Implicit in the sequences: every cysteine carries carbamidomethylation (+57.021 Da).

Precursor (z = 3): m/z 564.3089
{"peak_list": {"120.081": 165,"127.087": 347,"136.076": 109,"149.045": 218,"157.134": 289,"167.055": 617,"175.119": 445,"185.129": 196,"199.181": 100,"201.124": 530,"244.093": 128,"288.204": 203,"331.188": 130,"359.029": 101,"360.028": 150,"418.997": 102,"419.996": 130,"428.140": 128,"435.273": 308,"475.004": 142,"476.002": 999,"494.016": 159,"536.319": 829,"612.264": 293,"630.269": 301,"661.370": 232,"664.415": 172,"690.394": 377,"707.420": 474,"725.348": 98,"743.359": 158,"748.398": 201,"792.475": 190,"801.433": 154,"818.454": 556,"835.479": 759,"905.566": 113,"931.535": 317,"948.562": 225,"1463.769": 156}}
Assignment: LADDQSLLQK(+43.01)TFLR (probable, 90%)
Chemical formula: C74H123N21O24; Theoretical neutral mass: 1689.9050 Da; Explained intensity: 59%; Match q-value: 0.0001; Measured neutral mass: 1689.905 Da; Stretches of unproven order: L1-A2, D3-S6
Peak assignments: 175.119 y1; 288.204 y2; 435.273 y3; 536.319 y4; 707.420 y5; 835.479 y6; 948.562 y7; 185.129 b2; 630.269 b6; 743.359 b7; 690.394 y5-NH3; 818.454 y6-NH3; 931.535 y7-NH3; 612.264 b6-H2O; 725.348 b7-H2O; 157.134 a2; 201.124 internal-SL; 244.093 internal-DQ; 120.081 F immonium

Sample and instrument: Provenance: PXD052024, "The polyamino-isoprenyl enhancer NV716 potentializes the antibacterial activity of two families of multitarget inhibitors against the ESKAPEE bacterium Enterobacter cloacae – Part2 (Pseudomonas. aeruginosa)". In terms of species, the sample is from Pseudomonas aeruginosa BWHPSA046. Experimental condition: strain: PAO1; material: total cell lysate; extract: streptavidin enrichment of desthiobiotin-clicked proteins. Digestion of the proteins employed trypsin. Which instrument? Q Exactive Plus. Processing: isotope clusters collapsed and converted to charge 1; other peaks left as measured.